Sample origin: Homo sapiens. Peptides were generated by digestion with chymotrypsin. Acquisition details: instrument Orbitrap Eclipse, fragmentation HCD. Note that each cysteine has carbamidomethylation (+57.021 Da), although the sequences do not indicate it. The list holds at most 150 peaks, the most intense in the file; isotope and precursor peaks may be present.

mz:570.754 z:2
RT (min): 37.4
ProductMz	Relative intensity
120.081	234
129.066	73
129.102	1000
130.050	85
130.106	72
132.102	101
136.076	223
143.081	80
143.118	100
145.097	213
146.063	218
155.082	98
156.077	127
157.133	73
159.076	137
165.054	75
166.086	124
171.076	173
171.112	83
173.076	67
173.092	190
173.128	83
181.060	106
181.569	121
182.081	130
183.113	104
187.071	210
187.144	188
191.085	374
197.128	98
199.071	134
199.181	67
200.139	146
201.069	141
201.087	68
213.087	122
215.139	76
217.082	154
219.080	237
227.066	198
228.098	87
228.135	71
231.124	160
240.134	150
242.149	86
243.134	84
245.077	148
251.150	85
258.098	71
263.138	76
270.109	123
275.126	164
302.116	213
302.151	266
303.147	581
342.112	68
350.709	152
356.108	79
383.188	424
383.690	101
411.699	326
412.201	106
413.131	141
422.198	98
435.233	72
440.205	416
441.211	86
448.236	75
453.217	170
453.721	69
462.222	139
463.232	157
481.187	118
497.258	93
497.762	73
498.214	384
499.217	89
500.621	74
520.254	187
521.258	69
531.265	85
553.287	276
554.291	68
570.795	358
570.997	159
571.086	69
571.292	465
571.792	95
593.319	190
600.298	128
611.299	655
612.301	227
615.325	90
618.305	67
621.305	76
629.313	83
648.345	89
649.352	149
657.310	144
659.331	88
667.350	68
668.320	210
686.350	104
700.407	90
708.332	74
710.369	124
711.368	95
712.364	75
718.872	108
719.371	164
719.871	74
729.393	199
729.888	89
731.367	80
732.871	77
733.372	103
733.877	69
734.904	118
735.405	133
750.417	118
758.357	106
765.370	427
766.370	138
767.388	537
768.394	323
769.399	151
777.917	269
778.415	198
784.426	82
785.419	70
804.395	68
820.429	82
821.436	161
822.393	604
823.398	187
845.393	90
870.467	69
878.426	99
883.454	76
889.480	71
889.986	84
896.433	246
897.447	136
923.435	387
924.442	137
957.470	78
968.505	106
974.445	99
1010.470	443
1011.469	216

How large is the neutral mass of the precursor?
Result 1139.493 Da; calc: (m/z − 1.00728) × 2.

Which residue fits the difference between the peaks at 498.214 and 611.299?
Measured gap 113.085 versus residue mass 113.084: a match to leucine or isoleucine (L/I).

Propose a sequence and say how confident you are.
{"EDEGVIRCY": "confident, 99%"}

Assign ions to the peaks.
immonium Y = 136.076, y1 = 182.081, a2 = 217.082, b2-H2O = 227.066, b2 = 245.077, y2 = 342.112, b3-H2O = 356.108, b4-H2O = 413.131, y7-NH3(2+) = 440.205, y3-NH3 = 481.187, y3 = 498.214, y3 M+1 = 499.217, y4 = 611.299, y4 M+1 = 612.301, y5 = 710.369, y5 M+1 = 711.368, y6 = 767.388, y6 M+1 = 768.394, y6 M+2 = 769.399, y7-H2O = 878.426, y7 = 896.433

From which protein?
NCK-interacting protein with SH3 domain (NCKIPSD, Q9NZQ3), residues 405 to 413.

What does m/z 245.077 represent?
The peak at m/z 245.077 belongs to b2, i.e. the first 2 residues (ED), charge 1+.

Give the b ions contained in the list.
b2.

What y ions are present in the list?
y1, y2, y3, y4, y5, y6 and y7.